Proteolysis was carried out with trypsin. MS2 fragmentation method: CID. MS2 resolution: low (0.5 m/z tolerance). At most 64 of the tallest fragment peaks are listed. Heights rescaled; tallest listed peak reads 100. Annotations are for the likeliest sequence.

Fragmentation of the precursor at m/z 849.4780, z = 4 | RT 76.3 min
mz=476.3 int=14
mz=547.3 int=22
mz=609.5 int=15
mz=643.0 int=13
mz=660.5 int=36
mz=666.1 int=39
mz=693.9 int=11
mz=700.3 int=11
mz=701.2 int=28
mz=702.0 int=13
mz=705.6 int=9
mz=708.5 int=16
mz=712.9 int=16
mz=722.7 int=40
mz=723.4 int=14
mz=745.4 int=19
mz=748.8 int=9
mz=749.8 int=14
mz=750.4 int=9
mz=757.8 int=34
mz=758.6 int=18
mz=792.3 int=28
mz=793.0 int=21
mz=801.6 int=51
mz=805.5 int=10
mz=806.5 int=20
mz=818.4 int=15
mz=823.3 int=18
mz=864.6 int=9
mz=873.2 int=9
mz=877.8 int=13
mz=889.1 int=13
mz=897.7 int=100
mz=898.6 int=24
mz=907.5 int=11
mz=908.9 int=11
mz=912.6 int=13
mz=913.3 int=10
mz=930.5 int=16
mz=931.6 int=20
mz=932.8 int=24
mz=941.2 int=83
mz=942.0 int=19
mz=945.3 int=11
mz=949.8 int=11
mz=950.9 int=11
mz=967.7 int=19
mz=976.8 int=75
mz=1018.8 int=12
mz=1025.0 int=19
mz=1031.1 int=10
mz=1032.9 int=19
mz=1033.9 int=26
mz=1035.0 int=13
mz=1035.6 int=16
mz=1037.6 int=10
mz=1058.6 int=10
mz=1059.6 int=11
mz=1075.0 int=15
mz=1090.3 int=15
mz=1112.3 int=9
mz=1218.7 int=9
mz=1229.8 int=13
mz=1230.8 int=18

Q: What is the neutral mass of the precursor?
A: Neutral mass = 4 × (m/z − 1.00728) = 3393.883 Da.

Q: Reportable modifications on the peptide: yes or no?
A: Yes. To be listed: carbamidomethylation on C4.

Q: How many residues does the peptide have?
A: Length: 32 residues.

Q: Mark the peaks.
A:
476.3	y4
547.3	y5
609.5	b10 2+
660.5	y6
666.1	b11 2+
722.7	b12 2+
757.8	b13 2+
801.6	b14 2+
897.7	y18 2+
930.5	y9
941.2	y19 2+
976.8	y20 2+
1058.6	y10
1112.3	b21 2+
1229.8	y12

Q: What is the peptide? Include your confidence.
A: KPLC[Carbamidomethyl]MLDIFVLIASVPVVAVGNQGNVLATSLR
Est. probability: 99%

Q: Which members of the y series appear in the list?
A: y4, y5, y6, y9, y10, y12, y18, y19 and y20.